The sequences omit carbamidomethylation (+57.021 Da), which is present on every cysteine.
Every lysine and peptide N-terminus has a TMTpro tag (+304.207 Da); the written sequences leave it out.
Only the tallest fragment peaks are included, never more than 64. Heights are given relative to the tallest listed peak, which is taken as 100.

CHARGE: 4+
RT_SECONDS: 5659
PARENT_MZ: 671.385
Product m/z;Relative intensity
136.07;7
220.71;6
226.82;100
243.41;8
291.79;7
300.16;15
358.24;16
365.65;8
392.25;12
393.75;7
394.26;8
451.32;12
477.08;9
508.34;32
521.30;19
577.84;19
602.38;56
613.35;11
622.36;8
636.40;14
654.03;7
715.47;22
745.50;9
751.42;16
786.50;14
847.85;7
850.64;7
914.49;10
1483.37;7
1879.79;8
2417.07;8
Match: SPLIADGTLAIGELLYDQGK, 90%
PTMs: only the fixed ones
Molecular formula: C109[13C]14H202N24[15N]4O37
Calculated monoisotopic mass: 2681.5137 Da
Share of listed intensity explained: 43%
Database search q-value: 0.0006
Protein match: Adventurous gliding motility protein U (agmU, Q6MMZ1)
Protein positions: 177-196
Precursor neutral mass: 2681.511 Da
Peak labels:
- y1, 451.32
- y2, 508.34
- y3, 636.40
- y4, 751.42
- y5, 914.49
- b1, 392.25
- b3, 602.38
- b4, 715.47
- b5, 786.50
- IAD internal, 300.16
- imm. Y, 136.07

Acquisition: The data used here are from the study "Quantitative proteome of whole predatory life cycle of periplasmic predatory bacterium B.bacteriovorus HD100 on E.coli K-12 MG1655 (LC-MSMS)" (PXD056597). The sample was prepared from Bdellovibrio bacteriovorus HD100. The protease here was trypsin. Spectra from Orbitrap Fusion Lumos.